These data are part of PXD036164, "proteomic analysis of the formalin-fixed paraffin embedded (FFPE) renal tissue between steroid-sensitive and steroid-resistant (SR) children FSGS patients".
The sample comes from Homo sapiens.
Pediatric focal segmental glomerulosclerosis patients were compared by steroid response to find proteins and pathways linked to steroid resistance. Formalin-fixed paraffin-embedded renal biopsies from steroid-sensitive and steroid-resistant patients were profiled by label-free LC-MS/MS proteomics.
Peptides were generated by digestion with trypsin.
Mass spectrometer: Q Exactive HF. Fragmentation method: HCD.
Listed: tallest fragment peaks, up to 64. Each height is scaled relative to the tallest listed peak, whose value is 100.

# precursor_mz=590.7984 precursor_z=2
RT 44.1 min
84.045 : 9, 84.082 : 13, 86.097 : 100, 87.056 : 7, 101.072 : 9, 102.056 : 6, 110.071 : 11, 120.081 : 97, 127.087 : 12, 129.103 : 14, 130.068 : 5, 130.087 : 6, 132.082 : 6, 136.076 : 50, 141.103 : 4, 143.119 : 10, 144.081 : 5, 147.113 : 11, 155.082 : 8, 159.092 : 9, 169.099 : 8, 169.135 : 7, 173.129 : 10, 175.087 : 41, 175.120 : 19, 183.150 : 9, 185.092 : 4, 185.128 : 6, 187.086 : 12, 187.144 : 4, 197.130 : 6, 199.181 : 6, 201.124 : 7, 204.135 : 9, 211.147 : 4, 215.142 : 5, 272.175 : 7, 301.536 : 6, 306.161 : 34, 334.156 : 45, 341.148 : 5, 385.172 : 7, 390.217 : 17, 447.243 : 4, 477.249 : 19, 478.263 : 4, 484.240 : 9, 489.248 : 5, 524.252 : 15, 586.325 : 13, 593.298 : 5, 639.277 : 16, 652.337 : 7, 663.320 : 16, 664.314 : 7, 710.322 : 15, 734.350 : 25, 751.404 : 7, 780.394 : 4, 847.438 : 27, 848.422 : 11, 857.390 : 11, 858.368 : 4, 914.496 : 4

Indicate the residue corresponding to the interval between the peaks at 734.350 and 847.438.
It works out to 113.088, which fits leucine or isoleucine (L/I) (residue mass 113.084).

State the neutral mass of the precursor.
1179.582 Da, from (m/z − 1.00728) × 2.

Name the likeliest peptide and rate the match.
FWIAAN(deam)SWGK
Chance of being right: 0.98

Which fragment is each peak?
y1 at 147.11, y2 at 204.14, y3 at 390.22, y4 at 477.25, y6 at 663.32, y7 at 734.35, y8 at 847.44, b2 at 334.16, b3 at 447.24, y1-H2O at 129.10, y1-NH3 at 130.09, a2 at 306.16, internal IA at 185.13, imm. K-NH3 at 84.08, imm. L/I at 86.10, imm. F at 120.08, imm. W at 159.09

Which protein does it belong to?
Tubulointerstitial nephritis antigen (TINAG, Q9UJW2), residues 431 to 440.